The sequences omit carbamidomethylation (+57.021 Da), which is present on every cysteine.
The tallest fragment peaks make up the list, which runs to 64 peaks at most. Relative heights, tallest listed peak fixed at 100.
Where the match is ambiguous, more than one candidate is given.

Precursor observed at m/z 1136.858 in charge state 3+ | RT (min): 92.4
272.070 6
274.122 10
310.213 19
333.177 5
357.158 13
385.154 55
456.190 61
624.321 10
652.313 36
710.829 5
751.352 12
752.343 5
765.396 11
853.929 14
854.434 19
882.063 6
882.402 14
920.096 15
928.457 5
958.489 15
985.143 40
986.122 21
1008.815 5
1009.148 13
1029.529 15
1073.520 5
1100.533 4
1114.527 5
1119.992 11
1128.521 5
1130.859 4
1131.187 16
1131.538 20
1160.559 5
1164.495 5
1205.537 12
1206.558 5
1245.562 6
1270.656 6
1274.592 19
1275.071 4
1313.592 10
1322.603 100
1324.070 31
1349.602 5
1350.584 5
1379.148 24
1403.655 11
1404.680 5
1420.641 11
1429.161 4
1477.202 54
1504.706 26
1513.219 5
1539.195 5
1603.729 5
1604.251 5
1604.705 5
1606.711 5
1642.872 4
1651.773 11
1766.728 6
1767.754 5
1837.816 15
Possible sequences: {"[Gln->pyro-Glu]-QCIAPVLPHTAVCLVCGEAGKEDTVEEEEGK": "probable"}
Mods: cyclisation to pyroglutamate on the N-terminus
Explained intensity: 58%
From protein: Lysine-specific demethylase 2B (KDM2B, Q8NHM5)
Protein positions: 650-680
Organism: Homo sapiens
Ions assigned: 272.07 b2, 274.12 internal CI, 310.21 internal PVL, 333.18 y3, 357.16 a3, 385.15 b3, 456.19 b4, 624.32 a6, 652.31 b6, 710.83 y13^2, 765.40 b7, 1008.82 y28^3, 1009.15 y28^3 M+1, 1114.53 b21-NH3^2, 1130.86 precursor-H2O^3, 1131.19 precursor-NH3^3, 1164.50 y10, 1205.54 y22^2, 1270.66 b12, 1274.59 y11-H2O, 1313.59 y24-H2O^2, 1322.60 y24^2, 1349.60 y12, 1379.15 y25^2, 1420.64 y13, 1477.20 y27^2, 1606.71 y15, 1766.73 y16

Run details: The sample was prepared from Homo sapiens. Experimental condition: strain: U2OS; treatment: hydroxyurea; time: 24 h; extract: His10-SUMO-2 conjugate purification (denaturing). Proteins were cut into peptides with trypsin. Ion dissociation was performed by HCD.